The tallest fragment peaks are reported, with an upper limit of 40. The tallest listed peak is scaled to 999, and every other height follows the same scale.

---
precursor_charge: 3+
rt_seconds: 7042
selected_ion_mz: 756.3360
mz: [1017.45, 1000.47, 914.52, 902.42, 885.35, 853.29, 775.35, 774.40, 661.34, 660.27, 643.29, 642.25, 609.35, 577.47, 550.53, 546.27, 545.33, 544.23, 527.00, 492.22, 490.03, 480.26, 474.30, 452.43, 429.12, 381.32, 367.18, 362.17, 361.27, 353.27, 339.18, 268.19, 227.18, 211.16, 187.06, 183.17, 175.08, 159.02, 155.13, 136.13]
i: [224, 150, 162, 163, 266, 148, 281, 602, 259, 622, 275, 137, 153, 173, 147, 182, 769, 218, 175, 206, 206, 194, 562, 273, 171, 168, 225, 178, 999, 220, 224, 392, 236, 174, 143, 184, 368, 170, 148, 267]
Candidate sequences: {"IGPLVEDDS[Phospho]DEDQNDAISVR": "99%"}
PTMs: phosphorylation on S9; Molecular formula: C89H144N25O42P; Calculated mass: 2265.9638 Da; Precursor mass error: +9.8 ppm; Intensity explained: 66%; Bonds covered: 12 of 19; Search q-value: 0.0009; Protein: Rab guanine nucleotide exchange factor SEC2 (SEC2, P17065); Position in protein: 507-526; Organism: Saccharomyces cerevisiae; Order taken from the database: I1-P3, D7-E11, S18-V19
Fragment annotation: y1 at 175.08 | y3 at 361.27 | y4 at 474.30 | y5 at 545.33 | y6 at 660.27 | y7 at 774.40 | y8 at 902.42 | y9 at 1017.45 | b3 at 268.19 | b4 at 381.32 | b5 at 480.26 | b6 at 609.35 | y6-H2O at 642.25 | y6-NH3 at 643.29 | a4 at 353.27 | y15-H2O²⁺ or y8-NH3 at 885.35 | y17²⁺ or y9-NH3 at 1000.47 | y3+i at 362.17 | y5+i at 546.27 | y6+i at 661.34 | y7+i at 775.35

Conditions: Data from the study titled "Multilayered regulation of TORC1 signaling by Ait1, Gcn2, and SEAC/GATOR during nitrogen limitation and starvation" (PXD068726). The sample material stems from Saccharomyces cerevisiae. Proteolysis: trypsin. Instrument: Orbitrap Fusion Lumos. Fragment tolerance: 0.5 m/z.